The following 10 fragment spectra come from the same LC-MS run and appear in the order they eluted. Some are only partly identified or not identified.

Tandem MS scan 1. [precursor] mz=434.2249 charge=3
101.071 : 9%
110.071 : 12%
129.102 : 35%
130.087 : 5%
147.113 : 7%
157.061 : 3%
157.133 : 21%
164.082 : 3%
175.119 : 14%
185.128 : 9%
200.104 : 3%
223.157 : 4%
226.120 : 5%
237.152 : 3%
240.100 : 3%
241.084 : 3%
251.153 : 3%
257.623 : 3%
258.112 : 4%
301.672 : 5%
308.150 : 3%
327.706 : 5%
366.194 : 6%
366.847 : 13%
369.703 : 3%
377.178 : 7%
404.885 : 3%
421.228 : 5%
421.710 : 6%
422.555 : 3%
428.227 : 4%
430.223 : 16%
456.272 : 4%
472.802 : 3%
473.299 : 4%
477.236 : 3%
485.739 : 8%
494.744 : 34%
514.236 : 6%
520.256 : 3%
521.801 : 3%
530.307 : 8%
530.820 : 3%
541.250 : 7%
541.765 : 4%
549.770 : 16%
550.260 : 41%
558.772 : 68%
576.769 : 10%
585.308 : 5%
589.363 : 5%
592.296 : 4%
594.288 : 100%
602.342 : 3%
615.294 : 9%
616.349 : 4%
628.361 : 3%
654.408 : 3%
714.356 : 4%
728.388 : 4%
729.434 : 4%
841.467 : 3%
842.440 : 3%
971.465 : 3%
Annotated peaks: 175.119 = y1 +R; 473.299 = y4 +AAR; 237.152 = y4(2+); 602.342 = y5 +E; 301.672 = y5(2+); 366.194 = y6(2+) +E; 430.223 = y7(2+) +Q; 494.744 = y8(2+) +E; 558.772 = y9(2+) +Q; 594.288 = y10(2+) +A; 185.128 = b2 +LA; 456.272 = y4-NH3; 585.308 = y5-NH3; 714.356 = y6-NH3; 421.710 = y7-NH3(2+); 971.465 = y8-NH3; 485.739 = y8-H2O(2+); 549.770 = y9-H2O(2+); 550.260 = y9-NH3(2+); 157.133 = a2; 200.104 = int(AQ); 428.227 = int(EAAR); 101.071 = immonium Q
Candidates, best first:
- LAQEQEEAARR (confidence 99%)
Formula: C52H89N19O20
Share of listed intensity explained: 63%
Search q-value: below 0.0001
Taxon: Akkermansia muciniphila
Observed mass: 1299.653 Da

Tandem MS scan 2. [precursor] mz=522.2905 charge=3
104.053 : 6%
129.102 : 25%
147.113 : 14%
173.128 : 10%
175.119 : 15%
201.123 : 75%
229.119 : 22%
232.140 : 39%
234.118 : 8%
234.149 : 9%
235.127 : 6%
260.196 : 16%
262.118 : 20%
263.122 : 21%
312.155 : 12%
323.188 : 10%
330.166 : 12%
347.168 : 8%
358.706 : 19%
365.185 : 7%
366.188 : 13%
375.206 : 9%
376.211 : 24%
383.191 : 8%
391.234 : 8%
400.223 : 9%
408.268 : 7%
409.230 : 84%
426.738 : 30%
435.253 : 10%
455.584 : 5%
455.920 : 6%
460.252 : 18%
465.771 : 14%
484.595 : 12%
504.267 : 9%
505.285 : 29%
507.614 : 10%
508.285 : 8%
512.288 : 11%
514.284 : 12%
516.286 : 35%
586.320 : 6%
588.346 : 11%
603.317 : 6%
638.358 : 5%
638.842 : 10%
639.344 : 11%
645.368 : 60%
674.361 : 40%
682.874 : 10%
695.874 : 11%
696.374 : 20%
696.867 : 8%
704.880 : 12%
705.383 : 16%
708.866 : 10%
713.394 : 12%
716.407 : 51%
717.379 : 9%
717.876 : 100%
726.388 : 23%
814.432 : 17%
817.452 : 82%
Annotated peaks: 175.119 = y1 +R; 639.344 = y5; 696.374 = y6 +G; 426.738 = y7(2+) +R; 682.874 = y12(2+); 455.584 = y12(3+); 726.388 = y13(2+) +S; 484.595 = y13(3+); 201.123 = b2 +IS; 713.394 = b7; 435.253 = b8(2+) +R; 695.874 = b13(2+); 603.317 = y10-NH3(2+); 638.842 = y11-NH3(2+); 674.361 = y12-NH3(2+); 717.379 = y13-H2O(2+); 717.876 = y13-NH3(2+); 173.128 = a2; 516.286 = p-H2O(3+); 455.920 = y12(3+) 13C
Candidates, best first:
- ISAAVRDRGLTYSR (confidence 90%)
Formula: C66H113N23O21
Share of listed intensity explained: 36%
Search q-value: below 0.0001
Taxon: Akkermansia muciniphila
Observed mass: 1563.850 Da
Another precursor seems to contribute: DITAGKLDGR (2+, m/z 523.29): 229.119 = b2; 232.140 = y2; 330.166 = b3; 347.168 = y3; 460.252 = y4; 586.320 = b6; 588.346 = y5; 645.368 = y6; 716.407 = y7; 814.432 = b8; 817.452 = y8

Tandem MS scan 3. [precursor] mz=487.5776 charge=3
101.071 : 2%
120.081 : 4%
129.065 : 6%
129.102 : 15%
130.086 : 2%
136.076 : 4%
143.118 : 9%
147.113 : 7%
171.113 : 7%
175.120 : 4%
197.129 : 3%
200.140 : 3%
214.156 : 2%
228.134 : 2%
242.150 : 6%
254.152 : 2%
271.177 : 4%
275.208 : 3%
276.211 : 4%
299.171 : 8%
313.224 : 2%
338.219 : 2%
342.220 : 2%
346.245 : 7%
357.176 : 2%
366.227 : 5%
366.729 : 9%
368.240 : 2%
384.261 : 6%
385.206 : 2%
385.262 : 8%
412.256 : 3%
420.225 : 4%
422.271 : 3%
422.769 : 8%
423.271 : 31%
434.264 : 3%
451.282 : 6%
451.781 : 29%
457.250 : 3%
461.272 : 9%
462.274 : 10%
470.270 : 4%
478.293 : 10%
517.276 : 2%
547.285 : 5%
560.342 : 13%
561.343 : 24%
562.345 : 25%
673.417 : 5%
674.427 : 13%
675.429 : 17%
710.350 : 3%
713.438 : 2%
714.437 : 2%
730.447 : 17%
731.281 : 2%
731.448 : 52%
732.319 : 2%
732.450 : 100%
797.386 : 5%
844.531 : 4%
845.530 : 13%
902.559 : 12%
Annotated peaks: 147.113 = y1 +K; 547.285 = y4 +EDR; 710.350 = y5 +Y; 797.386 = y6 +S; 420.225 = b3 +KQY; 517.276 = b4 +P; 129.102 = y1-H2O; 130.086 = y1-NH3; 120.081 = b2-H2O(2+); 101.071 = immonium Q; 136.076 = immonium Y
Candidates, best first:
- KQYPFSYEDRK (confidence 90%)
Formula: C67H97N17O20
Share of listed intensity explained: 9%
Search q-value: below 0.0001
Taxon: Akkermansia muciniphila
Observed mass: 1459.711 Da
Another precursor seems to contribute: AGLGLVDAKK (2+, m/z 486.30): 129.065 = b2; 242.150 = b3; 275.208 = y2; 299.171 = b4; 346.245 = y3; 412.256 = b5; 461.272 = y4; 560.342 = y5; 730.447 = y7

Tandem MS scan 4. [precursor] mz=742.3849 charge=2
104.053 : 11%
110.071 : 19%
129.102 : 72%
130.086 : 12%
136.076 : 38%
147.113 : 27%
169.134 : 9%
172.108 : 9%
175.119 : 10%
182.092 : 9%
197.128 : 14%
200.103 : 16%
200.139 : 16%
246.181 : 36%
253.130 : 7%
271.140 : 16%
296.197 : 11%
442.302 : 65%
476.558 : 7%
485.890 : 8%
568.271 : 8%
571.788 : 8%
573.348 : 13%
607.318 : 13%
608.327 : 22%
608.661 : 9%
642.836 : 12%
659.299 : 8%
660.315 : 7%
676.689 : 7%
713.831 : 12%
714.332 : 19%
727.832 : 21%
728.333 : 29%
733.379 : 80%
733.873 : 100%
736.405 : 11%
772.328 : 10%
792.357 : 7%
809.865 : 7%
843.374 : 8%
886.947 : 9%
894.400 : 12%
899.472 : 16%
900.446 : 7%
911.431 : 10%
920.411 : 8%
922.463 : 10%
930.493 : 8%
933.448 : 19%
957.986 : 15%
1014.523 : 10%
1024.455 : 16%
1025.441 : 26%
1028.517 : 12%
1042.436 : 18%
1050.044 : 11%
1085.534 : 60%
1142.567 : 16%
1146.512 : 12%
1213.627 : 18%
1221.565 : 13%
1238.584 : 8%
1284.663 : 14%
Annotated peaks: 147.113 = y1 +K; 246.181 = y2 +V; 442.302 = y4 +PV; 573.348 = y5 +M; 736.405 = y6 +Y; 899.472 = y7 +Y; 1028.517 = y8 +E; 1085.534 = y9 +G; 1213.627 = y10 +K; 607.318 = y10(2+); 1284.663 = y11 +A; 642.836 = y11(2+); 200.103 = b2 +QA; 271.140 = b3 +A; 911.431 = b8; 1238.584 = b11 +MPV; 129.102 = y1-H2O; 130.086 = y1-NH3; 182.092 = b2-H2O; 253.130 = b3-H2O; 568.271 = b6-NH3; 894.400 = b8-NH3; 1024.455 = b9-H2O; 1025.441 = b9-NH3; 1221.565 = b11-NH3; 172.108 = a2; 733.379 = p-H2O(2+); 733.873 = p-NH3(2+); 169.134 = int(PV-CO); 197.128 = int(PV); 200.139 = int(AK); 296.197 = int(PVV); 104.053 = immonium M; 136.076 = immonium Y
Candidates, best first:
- QAAKGEYYMPVVK (confidence 99%)
Formula: C68H106N16O19S
Share of listed intensity explained: 69%
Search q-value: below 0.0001
Taxon: Akkermansia muciniphila
Observed mass: 1482.755 Da

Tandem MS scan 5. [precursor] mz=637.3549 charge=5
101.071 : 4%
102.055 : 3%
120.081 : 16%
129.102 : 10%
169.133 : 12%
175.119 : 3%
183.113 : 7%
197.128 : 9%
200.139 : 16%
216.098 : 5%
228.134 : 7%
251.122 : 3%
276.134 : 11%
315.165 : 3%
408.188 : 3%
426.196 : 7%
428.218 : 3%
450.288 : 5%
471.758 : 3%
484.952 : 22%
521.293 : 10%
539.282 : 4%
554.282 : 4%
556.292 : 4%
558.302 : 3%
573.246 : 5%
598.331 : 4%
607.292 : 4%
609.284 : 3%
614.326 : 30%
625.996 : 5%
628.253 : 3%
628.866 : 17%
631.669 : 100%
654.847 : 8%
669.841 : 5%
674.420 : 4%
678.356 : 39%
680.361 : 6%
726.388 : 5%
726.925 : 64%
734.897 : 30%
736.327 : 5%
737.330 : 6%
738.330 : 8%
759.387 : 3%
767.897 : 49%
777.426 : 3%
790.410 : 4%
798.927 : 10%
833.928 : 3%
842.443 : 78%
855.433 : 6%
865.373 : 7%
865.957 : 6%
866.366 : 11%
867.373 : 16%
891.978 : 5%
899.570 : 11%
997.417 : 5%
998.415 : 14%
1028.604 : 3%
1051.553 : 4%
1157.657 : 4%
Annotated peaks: 175.119 = y1 +R; 674.420 = y6; 899.570 = y8 +PK; 450.288 = y8(2+); 1028.604 = y9 +E; 1157.657 = y10 +E; 628.866 = y11(2+) +V; 726.925 = y13(2+) +PV; 484.952 = y13(3+); 598.331 = b7; 726.388 = b8 +Q; 855.433 = b9 +E; 428.218 = b9(2+); 1051.553 = b11 +PV; 654.847 = b13(2+) +KE; 767.897 = b15(2+) +PE; 865.957 = b17(2+) +PV; 759.387 = b15-NH3(2+); 554.282 = int(PVVEE); 680.361 = int(PVKEPE); 101.071 = immonium Q; 102.055 = immonium E
Candidates, best first:
- GGGVKAQQEPVKEPEPVPVVEEPKATLITR (confidence 90%)
Formula: C141H236N38O45
Share of listed intensity explained: 31%
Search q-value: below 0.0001
Taxon: Akkermansia muciniphila
Observed mass: 3181.738 Da

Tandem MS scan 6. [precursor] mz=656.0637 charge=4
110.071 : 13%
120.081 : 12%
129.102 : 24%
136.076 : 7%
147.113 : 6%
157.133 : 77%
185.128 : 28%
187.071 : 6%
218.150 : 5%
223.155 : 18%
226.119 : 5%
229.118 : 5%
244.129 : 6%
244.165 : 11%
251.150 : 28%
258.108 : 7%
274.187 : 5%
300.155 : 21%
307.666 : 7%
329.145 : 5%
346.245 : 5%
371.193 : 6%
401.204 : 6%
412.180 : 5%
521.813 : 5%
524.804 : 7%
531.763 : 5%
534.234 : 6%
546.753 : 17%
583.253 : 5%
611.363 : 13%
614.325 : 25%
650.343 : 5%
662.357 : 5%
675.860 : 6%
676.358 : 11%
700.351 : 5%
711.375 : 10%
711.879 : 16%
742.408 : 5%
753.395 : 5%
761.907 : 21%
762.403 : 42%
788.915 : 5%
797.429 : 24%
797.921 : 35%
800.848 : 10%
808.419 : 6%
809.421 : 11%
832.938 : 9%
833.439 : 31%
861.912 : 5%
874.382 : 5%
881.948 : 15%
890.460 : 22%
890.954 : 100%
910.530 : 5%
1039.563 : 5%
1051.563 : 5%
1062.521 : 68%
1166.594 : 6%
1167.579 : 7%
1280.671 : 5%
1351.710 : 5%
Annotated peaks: 614.325 = y6; 307.666 = y6(2+); 187.071 = b2 +AD; 800.848 = b13(2+); 534.234 = b13(3+); 874.382 = b14(2+) +F; 583.253 = b14(3+); 110.071 = immonium H; 120.081 = immonium F
Candidates, best first:
- ADRIEDHQMHTEHFFLPEAAAR (confidence 60%)
Observed mass: 2620.226 Da
Another precursor seems to contribute: ALDAATAALDNKFAEDKAK (3+, m/z 655.01): 147.113 = y1; 185.128 = b2; 218.150 = y2; 300.155 = b3; 346.245 = y3; 371.193 = b4; 808.419 = y7

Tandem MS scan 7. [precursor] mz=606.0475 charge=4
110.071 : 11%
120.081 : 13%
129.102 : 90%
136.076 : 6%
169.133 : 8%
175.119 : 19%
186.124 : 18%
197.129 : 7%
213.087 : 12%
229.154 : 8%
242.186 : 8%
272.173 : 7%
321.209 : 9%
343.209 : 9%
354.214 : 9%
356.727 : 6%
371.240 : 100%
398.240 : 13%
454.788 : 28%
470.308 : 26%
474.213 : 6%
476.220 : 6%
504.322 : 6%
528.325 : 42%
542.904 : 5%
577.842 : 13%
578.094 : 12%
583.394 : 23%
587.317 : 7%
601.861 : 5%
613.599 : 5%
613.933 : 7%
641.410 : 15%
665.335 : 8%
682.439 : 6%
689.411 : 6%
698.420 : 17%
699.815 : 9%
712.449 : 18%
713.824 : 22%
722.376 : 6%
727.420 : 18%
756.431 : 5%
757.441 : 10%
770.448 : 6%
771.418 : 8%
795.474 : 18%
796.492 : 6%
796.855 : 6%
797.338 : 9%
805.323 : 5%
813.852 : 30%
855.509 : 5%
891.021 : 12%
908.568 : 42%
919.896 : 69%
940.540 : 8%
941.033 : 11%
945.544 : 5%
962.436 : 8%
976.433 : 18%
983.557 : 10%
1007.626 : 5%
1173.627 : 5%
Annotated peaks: 175.119 = y1 +R; 371.240 = y3 +PV; 186.124 = y3(2+); 470.308 = y4 +V; 583.394 = y5 +L; 698.420 = y6 +D; 795.474 = y7 +P; 398.240 = y7(2+); 797.338 = b7; 713.824 = b11(2+); 476.220 = b11(3+); 813.852 = b13(2+) +PC; 542.904 = b13(3+); 919.896 = b15(2+) +PD; 613.599 = b15(3+); 976.433 = b16(2+) +L; 354.214 = y3-NH3; 722.376 = y12-H2O(2+); 169.133 = int(VP-CO); 197.129 = int(VP); 213.087 = int(PD); 110.071 = immonium H; 120.081 = immonium F; 136.076 = immonium Y; 613.933 = b15(3+) 13C
Candidates, best first:
- TKEDAHDYRYFPCPDLVPVR (confidence 90%)
Formula: C109H161N29O32S
Share of listed intensity explained: 49%
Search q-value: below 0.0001
Taxon: Akkermansia muciniphila
Observed mass: 2420.161 Da

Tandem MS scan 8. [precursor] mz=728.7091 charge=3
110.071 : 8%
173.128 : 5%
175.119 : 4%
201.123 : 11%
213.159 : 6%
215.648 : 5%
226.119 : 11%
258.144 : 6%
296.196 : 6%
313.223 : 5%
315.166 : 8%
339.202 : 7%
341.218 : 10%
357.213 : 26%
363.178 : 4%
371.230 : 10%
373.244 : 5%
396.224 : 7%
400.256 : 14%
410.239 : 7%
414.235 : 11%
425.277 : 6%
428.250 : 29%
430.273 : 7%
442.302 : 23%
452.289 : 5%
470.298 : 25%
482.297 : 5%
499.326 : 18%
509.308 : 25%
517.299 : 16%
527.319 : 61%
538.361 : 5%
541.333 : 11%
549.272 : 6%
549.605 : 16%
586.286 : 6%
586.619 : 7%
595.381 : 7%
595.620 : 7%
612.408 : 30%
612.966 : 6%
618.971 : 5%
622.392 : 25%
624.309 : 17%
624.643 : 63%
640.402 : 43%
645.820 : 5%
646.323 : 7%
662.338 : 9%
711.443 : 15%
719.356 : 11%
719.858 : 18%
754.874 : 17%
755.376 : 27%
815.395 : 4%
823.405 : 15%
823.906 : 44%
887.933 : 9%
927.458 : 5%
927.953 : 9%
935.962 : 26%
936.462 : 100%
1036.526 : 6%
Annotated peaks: 175.119 = y1 +R; 215.648 = y3(2+) +RV; 645.820 = y11(2+); 719.356 = y12(2+) +F; 754.874 = y13(2+) +A; 823.405 = y14(2+) +H; 935.962 = y16(2+) +PQ; 624.309 = y16(3+); 201.123 = b2 +IS; 296.196 = b3-H2O; 173.128 = a2; 110.071 = immonium H; 646.323 = y11(2+) 13C; 719.858 = y12(2+) 13C; 755.376 = y13(2+) 13C
Candidates, best first:
- ISIPQHAFGWCGIQTDRVR (confidence 90%)
Formula: C97H150N30O26S
Share of listed intensity explained: 19%
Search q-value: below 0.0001
Taxon: Akkermansia muciniphila
Observed mass: 2183.105 Da

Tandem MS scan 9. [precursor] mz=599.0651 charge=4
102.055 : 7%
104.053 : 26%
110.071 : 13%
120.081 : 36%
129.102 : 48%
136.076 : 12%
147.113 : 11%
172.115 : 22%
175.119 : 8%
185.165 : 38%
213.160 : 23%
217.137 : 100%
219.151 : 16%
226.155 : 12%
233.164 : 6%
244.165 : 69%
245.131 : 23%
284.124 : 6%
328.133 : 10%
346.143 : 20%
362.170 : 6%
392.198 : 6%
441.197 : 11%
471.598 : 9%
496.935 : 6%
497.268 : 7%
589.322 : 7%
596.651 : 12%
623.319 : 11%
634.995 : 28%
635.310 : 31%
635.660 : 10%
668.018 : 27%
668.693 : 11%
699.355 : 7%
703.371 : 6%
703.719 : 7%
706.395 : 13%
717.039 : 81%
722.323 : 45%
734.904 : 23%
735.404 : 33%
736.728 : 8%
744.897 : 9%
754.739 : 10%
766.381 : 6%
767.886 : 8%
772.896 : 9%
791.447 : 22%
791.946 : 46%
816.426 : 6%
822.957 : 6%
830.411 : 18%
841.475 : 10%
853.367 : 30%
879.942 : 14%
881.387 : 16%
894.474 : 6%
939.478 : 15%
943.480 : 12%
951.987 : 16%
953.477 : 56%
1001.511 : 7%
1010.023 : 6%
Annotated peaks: 147.113 = y1 +K; 244.165 = y2 +P; 744.897 = y14(2+); 496.935 = y14(3+); 894.474 = y17(2+) +LAD; 596.651 = y17(3+); 951.987 = y18(2+) +D; 634.995 = y18(3+); 1001.511 = y19(2+) +V; 668.018 = y19(3+); 717.039 = y20(3+) +F; 754.739 = y21(3+) +I; 245.131 = b2 +MI; 392.198 = b3 +F; 129.102 = y1-H2O; 226.155 = y2-H2O; 943.480 = y18-NH3(2+); 879.942 = b16-NH3(2+); 217.137 = a2; 362.170 = int(FVD); 102.055 = immonium E; 104.053 = immonium M; 120.081 = immonium F; 497.268 = y14(3+) 13C
Candidates, best first:
- MIFVDLADGRSFAVRPSGTEPK (confidence 90%)
Formula: C106H169N29O32S
Share of listed intensity explained: 47%
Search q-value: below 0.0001
Taxon: Akkermansia muciniphila
Observed mass: 2392.231 Da

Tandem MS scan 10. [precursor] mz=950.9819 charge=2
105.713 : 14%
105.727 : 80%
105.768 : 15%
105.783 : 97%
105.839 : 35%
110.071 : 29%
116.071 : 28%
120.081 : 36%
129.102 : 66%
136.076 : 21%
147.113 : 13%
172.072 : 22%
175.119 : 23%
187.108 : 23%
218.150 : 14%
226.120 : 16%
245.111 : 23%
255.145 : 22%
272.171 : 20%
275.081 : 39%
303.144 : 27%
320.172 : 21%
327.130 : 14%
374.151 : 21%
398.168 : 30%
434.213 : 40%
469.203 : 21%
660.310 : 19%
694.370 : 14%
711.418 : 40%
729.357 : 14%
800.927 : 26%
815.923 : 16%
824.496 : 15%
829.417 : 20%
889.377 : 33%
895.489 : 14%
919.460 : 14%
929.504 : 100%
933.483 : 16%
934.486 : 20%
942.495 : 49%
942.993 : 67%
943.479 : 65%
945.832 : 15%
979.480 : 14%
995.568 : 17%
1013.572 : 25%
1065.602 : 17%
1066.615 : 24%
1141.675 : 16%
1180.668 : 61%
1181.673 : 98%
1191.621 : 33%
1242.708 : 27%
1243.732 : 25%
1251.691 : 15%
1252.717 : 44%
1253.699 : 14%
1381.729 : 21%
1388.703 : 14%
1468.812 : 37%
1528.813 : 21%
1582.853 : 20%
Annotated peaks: 116.071 = y1 +P; 187.108 = y2 +A; 1180.668 = y11; 172.072 = b2 +NG; 275.081 = b3 +C; 374.151 = b4 +V; 1065.602 = y10-H2O; 120.081 = immonium F
Candidates, best first:
- NGCVFEAPVQTERLAVAP (confidence 90%)
Formula: C83H133N23O26S
Share of listed intensity explained: 13%
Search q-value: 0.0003
Taxon: Akkermansia muciniphila
Observed mass: 1899.949 Da

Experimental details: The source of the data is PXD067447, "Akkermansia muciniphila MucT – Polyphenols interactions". Species of origin: Akkermansia muciniphila ATCC BAA-835. Sample details: strain: MucT (ATCC BAA-835); material: cells; medium: basal medium; treatment: vehicle control; time: 21 h. Proteins were subjected to digestion with trypsin. MS/MS on Orbitrap Exploris 480, fragmentation by HCD.